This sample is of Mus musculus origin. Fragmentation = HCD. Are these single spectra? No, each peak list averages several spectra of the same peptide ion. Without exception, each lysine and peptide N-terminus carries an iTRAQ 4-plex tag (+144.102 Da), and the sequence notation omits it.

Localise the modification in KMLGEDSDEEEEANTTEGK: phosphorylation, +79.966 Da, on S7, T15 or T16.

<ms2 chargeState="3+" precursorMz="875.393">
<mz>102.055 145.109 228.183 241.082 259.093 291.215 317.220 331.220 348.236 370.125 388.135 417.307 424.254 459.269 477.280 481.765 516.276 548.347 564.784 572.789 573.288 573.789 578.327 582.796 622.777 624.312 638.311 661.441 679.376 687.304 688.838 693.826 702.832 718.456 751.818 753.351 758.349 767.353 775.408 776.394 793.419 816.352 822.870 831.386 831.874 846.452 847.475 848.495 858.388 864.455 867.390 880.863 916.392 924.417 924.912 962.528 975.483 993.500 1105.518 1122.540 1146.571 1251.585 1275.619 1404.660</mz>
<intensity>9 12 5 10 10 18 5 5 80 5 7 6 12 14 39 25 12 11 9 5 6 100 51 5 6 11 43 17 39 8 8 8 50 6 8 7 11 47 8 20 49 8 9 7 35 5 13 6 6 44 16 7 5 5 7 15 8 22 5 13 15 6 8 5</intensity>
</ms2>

KMLGEDS[+79.9663]DEEEEANTTEGK, modified at S7. Ion evidence (y5+ at 679.376, y6+ at 793.419 and y7+ at 864.455) fits S7, not T15. Evidence: y4+ at 578.327, y6+ at 793.419 and y7+ at 864.455. Fits S7. Does not fit T16.

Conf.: almost certain, 99%
Annotation: 291.215: y1+ | 348.236: y2+ | 477.280: y3+ | 578.327: y4+ | 679.376: y5+ | 793.419: y6+ | 864.455: y7+ | 993.500: y8+ | 1122.540: y9+ | 1251.585: y10+ | 417.307: b1+ | 548.347: b2+ | 331.220: b3++ | 718.456: b4+ | 424.254: b5++ | 962.528: b6+ | 481.765: b6++ | 622.777: b8++ | 687.304: b9++ | 751.818: b10++ | 880.863: b12++ | 459.269: y3-H2O+ | 775.408: y6-H2O+ | 776.394: y6-NH3+ | 846.452: y7-H2O+ | 975.483: y8-H2O+ | 1105.518: y9-NH3+ | 516.276: b7-H3PO4++ | 1146.571: b8-H3PO4+ | 573.789: b8-H3PO4++ | 1275.619: b9-H3PO4+ | 638.311: b9-H3PO4++ | 1404.660: b10-H3PO4+ | 702.832: b10-H3PO4++ | 767.353: b11-H3PO4++ | 831.874: b12-H3PO4++ | 867.390: b13-H3PO4++ | 924.417: b14-H3PO4++ | 241.082: EE-H2O internal | 259.093: EE internal | 370.125: EEE-H2O internal | 388.135: EEE internal | 102.055: imm. E | 145.109: tag ion | 924.912: b14-H3PO4++ isotope